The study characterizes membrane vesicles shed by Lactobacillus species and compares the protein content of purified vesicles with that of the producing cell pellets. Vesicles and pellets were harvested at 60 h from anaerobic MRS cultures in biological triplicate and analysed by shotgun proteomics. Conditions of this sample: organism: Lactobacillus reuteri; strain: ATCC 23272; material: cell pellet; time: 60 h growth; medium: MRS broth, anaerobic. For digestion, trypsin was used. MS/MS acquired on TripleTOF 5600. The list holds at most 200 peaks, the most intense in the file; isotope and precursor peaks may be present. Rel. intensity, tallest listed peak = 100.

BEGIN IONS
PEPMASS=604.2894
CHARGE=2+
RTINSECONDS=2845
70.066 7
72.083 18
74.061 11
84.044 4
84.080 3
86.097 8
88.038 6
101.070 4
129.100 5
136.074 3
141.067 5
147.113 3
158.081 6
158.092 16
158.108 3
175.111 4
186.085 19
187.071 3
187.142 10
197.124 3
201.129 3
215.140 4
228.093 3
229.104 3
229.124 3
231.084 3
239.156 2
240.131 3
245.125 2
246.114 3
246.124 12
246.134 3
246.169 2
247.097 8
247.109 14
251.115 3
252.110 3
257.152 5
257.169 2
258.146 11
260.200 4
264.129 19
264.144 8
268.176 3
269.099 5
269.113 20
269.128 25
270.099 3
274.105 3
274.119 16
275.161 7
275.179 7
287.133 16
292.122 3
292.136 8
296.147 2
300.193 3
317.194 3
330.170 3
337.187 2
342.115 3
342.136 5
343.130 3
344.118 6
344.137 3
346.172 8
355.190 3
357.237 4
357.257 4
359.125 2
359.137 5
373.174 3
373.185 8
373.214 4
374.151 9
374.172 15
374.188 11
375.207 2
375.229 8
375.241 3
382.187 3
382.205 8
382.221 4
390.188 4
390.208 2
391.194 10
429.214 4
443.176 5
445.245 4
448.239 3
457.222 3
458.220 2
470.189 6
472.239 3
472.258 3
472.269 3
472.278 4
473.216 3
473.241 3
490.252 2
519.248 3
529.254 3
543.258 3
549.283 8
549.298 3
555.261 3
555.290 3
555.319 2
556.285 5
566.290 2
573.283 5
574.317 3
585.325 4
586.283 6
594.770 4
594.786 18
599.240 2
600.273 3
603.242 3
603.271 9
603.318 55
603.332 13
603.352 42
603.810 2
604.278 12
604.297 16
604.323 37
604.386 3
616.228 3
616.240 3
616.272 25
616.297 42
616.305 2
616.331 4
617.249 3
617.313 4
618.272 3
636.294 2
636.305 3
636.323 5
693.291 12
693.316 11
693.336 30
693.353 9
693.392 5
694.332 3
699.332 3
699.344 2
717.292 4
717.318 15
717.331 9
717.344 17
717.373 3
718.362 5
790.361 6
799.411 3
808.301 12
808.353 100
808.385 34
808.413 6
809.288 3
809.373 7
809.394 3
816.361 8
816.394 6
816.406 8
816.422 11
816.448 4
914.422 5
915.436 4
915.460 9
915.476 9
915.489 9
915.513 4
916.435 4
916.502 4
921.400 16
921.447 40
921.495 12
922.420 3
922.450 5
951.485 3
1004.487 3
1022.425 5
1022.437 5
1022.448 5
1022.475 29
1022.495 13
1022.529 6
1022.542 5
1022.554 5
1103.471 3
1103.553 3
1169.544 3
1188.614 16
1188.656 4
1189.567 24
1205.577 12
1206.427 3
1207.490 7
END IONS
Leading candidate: NATIDGSTMAAR, probability 0.99
PTMs: none | Theoretical neutral mass: 1206.5663 Da | Backbone bonds with an ion: 8 of 11 | Protein match: Dipeptidase (Lreu_1689, A5VM54) | Residues: 16-27 | Taxon: Limosilactobacillus reuteri
Annotated peaks:
| m/z | ion |
|---|---|
| 317.194 | y3 |
| 448.239 | y4 |
| 549.283 | y5 |
| 636.323 | y6 |
| 693.336 | y7 |
| 808.353 | y8 |
| 921.447 | y9 |
| 1022.495 | y10 |
| 186.085 | b2 |
| 287.133 | b3 |
| 229.124 | y2-NH3 |
| 790.361 | y8-H2O |
| 1004.487 | y10-H2O |
| 269.128 | b3-H2O |
| 382.205 | b4-H2O |
| 158.092 | a2 |
| 604.297 | precursor++ |
| 274.119 | int. MAA |
| 330.170 | int. TID |
| 373.174 | int. IDGS |
| 74.061 | T immonium |
| 86.097 | L/I immonium |
| 88.038 | D immonium |
| 694.332 | y7 isotope |
| 922.450 | y9 isotope |
Probably mixed in: QYVVTPEDQK, 2+, precursor 603.79. Ions: y1 147.113, b3 391.194, y4 519.248, y5 616.297, y6 717.344, y7 816.406, y8 915.476